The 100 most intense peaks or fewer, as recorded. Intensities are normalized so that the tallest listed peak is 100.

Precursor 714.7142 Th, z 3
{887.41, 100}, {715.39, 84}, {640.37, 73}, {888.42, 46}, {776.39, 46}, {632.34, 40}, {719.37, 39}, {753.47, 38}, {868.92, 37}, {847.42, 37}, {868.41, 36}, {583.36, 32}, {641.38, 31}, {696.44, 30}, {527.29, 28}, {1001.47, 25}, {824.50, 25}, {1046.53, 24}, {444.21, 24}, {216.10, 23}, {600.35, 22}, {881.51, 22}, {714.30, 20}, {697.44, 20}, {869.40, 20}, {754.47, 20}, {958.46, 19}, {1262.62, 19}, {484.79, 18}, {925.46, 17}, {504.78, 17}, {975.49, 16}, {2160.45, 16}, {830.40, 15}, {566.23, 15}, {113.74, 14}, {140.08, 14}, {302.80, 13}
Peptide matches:
- (cam)-KAAAQLLQSQAQQSGAQQTK: low
- K(cam)AAAQLLQSQAQQSGAQQTK: very low
Precursor neutral mass: 2141.121 Da
What each peak is, taking the likeliest candidate: y6 at 632.34, y7 at 719.37, y8 at 847.42, y9 at 975.49, y10 at 1046.53, b5 at 527.29, b6 at 640.37, b7 at 753.47, b8 at 881.51, b9 2+ at 484.79, y8-NH3 at 830.40, y9-NH3 at 958.46, internal QS at 216.10, b6 iso1 at 641.38, b7 iso1 at 754.47

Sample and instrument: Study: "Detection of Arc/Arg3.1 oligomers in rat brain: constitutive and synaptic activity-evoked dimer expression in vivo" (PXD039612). The sample was obtained from Rattus norvegicus. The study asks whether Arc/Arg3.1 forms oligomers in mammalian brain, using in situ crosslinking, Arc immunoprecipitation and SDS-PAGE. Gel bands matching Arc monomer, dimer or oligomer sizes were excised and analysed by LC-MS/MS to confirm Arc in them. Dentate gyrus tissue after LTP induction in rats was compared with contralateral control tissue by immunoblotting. The proteins underwent trypsin digestion. The instrument was Orbitrap Exploris 480, and the fragmentation method was HCD.